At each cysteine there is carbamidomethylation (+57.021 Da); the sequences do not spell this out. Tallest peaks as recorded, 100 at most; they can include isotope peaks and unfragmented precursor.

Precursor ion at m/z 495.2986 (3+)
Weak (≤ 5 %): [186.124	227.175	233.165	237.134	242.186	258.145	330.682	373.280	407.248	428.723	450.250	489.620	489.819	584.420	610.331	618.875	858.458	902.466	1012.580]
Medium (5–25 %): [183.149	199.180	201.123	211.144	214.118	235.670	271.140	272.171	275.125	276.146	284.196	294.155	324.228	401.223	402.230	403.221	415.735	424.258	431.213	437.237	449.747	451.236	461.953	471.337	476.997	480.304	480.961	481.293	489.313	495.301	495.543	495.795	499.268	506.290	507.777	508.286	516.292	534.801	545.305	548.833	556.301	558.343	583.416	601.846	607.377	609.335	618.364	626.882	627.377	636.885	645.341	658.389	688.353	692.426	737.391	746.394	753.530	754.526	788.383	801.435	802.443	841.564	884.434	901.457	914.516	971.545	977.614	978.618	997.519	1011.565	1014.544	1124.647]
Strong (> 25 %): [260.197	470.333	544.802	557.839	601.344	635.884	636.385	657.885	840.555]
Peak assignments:
y2 260.197
y3 373.280
y4 470.333
y4++ 235.670
y5 583.416
y7 753.530
y8 840.555
y9 977.614
y9++ 489.313
y10++ 557.839
y11++ 607.377
y12++ 635.884
y12+++ 424.258
y13++ 692.426
y13+++ 461.953
b2 214.118
b3 271.140
b8 788.383
b9 901.457
b9++ 451.236
b10 1014.544
b10++ 507.777
b11++ 556.301
y2-H2O 242.186
y9-H2O++ 480.304
y10-H2O++ 548.833
y12-H2O++ 626.882
a2 186.124
prec-NH3+++ 489.620
internal LP-CO 183.149
internal IL-CO 199.180
internal LP 211.144
internal IL 227.175
internal VH 237.134
internal SGI 258.145
internal HH 275.125
internal GIL 284.196
internal GVH 294.155
internal ILP 324.228
internal GVHH 431.213
y4 13C 471.337
y10++ 13C 558.343
y5 13C 584.420
y12++ 13C 636.385
y12++ 13C2 636.885
y8 13C 841.564
b9 13C 902.466
y9 13C 978.618
Proposed peptides: {"(+43.01)-GLGVHHSGILPILK": "99%"}
PTMs: carbamylation on the N-terminus | Theoretical neutral mass: 1482.8671 Da | Precursor mass error: +4.6 ppm | Intensity explained: 56% | Bond coverage: 12 of 13 | Protein match: Superkiller complex protein 2 (SKIC2, Q15477) | Protein positions: 631-644 | Measured neutral mass: 1482.874 Da

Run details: The sample derives from Homo sapiens. Sample conditions: run type: fraction series; material: cell lysate tryptic digest; method: 2D SCX-RP UHPLC-MS/MS, long gradients; fraction: SCX 500 mM salt step. Protease used: trypsin. Fragmentation by HCD.